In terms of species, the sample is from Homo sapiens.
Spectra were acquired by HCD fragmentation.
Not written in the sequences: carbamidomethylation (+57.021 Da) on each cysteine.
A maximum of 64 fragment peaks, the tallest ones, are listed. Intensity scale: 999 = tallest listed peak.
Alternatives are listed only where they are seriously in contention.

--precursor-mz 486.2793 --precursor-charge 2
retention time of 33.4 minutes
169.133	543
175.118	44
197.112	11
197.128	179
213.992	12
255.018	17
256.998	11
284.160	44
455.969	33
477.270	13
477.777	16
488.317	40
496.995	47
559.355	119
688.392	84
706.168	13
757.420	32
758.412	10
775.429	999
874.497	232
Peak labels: 169.133 is a2 | 175.118 is y1 | 197.128 is b2 | 284.160 is b3 | 477.270 is prec-H2O 2+ | 488.317 is y4 | 559.355 is y5 | 688.392 is y6 | 757.420 is y7-H2O | 775.429 is y7 | 874.497 is y8
Ranking:
#1 PVSEASLIR (high)
Calculated monoisotopic mass: 970.5447 Da; Matched intensity: 93%; Source protein: Putative Polycomb group protein ASXL2 (ASXL2, Q76L83); Protein's organism: Homo sapiens; Precursor neutral mass: 970.544 Da; Order not shown by the fragments: S6-I8